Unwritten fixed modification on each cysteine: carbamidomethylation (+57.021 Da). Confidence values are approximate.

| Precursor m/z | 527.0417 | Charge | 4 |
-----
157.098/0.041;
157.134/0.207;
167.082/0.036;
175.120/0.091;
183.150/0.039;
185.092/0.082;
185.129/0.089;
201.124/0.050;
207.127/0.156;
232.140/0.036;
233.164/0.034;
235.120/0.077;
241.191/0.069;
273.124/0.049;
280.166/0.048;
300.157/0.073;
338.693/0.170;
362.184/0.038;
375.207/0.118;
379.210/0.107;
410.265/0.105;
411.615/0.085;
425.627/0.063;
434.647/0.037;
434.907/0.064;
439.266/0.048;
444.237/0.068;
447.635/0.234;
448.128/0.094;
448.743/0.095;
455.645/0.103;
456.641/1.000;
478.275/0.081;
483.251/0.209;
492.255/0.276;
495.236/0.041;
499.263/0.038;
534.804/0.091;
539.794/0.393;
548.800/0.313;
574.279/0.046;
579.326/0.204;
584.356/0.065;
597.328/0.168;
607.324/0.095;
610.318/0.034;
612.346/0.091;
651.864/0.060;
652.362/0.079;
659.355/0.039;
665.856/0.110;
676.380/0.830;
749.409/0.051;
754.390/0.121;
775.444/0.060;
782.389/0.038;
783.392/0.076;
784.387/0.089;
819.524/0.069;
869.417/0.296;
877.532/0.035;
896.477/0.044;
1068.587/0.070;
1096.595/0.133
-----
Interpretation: RVENLHFSLPHVPSIFGR
Reliability: secure, 99%
Other candidates: none
Elemental formula: C97H149N29O24
Calculated mass: 2104.1330 Da
Error: +2.2 ppm
Bond coverage: 13 of 17
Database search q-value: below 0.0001
From protein: MBF2 (A0A8R2AN79)
Location: 48-65
Organism: Bombyx mori
Observed mass: 2104.138 Da
Interpreted peaks: internal PS-CO 157.098, internal PS-H2O 167.082, y1 175.120, internal PS 185.092, internal SL 201.124, internal PH-CO 207.127, y2 232.140, internal PH 235.120, y6 2+ 338.693, y3-NH3 362.184, b6 2+ 375.207, y3 379.210, b11 3+ 444.237, b7 2+ 448.743, b8-H2O 2+ 483.251, b8 2+ 492.255, b4 499.263, b9-H2O 2+ 539.794, b9 2+ 548.800, y5 579.326, a5 584.356, b10 2+ 597.328, b5 612.346, y6-NH3 659.355, b11 2+ 665.856, y6 676.380, b6 749.409, y7 775.444, b7 896.477, b9 1096.595
Probably co-isolated: ALDFEVFGR/2 at m/z 527.27, with b2 185.129, b3 300.157, y4 478.275, y5 607.324, y6 754.390, y7 869.417

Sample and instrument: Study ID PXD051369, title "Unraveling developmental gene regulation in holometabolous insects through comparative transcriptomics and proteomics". The biological source of the sample is Bombyx mori. Experimental condition: material: whole animal; time: pupa, day 3 post-pupation; stage: pupa. The protein sample was treated with trypsin for digestion. Fragmentation was carried out by HCD, with Orbitrap Exploris 480 as the instrument.